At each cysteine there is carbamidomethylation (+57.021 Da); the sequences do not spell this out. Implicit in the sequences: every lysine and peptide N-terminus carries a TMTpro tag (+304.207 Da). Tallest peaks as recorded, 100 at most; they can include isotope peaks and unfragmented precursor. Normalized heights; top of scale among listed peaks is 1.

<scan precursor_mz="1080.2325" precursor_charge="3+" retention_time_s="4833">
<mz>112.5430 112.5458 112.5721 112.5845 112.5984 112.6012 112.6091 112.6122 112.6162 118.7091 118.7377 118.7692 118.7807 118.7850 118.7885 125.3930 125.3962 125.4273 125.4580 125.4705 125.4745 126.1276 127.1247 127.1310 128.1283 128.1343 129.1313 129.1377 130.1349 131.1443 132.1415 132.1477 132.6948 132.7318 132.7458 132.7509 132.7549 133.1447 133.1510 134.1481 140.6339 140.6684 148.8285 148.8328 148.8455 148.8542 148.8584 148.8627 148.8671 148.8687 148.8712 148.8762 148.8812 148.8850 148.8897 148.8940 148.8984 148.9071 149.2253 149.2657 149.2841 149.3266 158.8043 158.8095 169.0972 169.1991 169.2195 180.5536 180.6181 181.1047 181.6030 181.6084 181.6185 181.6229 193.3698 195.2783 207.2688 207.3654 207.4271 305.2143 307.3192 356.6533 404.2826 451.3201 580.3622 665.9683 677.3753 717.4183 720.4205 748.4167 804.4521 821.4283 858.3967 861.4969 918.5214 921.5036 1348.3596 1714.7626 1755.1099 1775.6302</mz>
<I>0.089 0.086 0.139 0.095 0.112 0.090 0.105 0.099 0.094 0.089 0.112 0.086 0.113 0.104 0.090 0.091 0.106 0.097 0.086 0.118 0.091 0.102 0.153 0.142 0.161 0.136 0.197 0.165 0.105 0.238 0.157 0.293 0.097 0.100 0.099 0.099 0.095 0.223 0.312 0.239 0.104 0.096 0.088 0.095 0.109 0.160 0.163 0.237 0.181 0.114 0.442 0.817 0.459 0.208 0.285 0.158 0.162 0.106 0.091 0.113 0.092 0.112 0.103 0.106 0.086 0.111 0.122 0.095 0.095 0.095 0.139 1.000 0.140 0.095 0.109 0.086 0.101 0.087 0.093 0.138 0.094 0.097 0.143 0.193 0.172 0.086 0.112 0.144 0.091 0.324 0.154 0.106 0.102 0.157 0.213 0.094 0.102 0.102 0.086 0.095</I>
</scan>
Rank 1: VESGALGPEENFLSLDDILMSHEK
Estimated confidence: fairly confident
Modifications: only the fixed ones
Molecular formula: C130[13C]14H230N30[15N]4O47S
Calculated mass: 3237.6724 Da
Share of listed intensity explained: 30%
Bonds covered: 9 of 23
Protein: DNA replication complex GINS protein PSF3 (GINS3, Q9BRX5)
Measured neutral mass: 3237.676 Da
Residues the ladder does not order: E2-G4, P8-M20
Fragment matches: y1 at 451.3201 | y2 at 580.3622 | y3 at 717.4183 | y4 at 804.4521 | b1 at 404.2826 | b4 at 677.3753 | b5 at 748.4167 | b6 at 861.4969 | b7 at 918.5214 | a5 at 720.4205 | cleaved tag at 305.2143 | tag reporter at 126.1276 | tag reporter at 127.1247 | tag reporter at 127.1310 | tag reporter at 128.1283 | tag reporter at 128.1343 | tag reporter at 129.1313 | tag reporter at 129.1377 | tag reporter at 130.1349 | tag reporter at 131.1443 | tag reporter at 132.1415 | tag reporter at 132.1477 | tag reporter at 133.1447 | tag reporter at 133.1510 | tag reporter at 134.1481

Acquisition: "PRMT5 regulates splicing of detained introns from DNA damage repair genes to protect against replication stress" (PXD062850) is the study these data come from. Species: Homo sapiens. Sample details: material: Merkel cell carcinoma cells. Enzymatic digestion was performed using trypsin. Which instrument and fragmentation? Orbitrap Eclipse and HCD.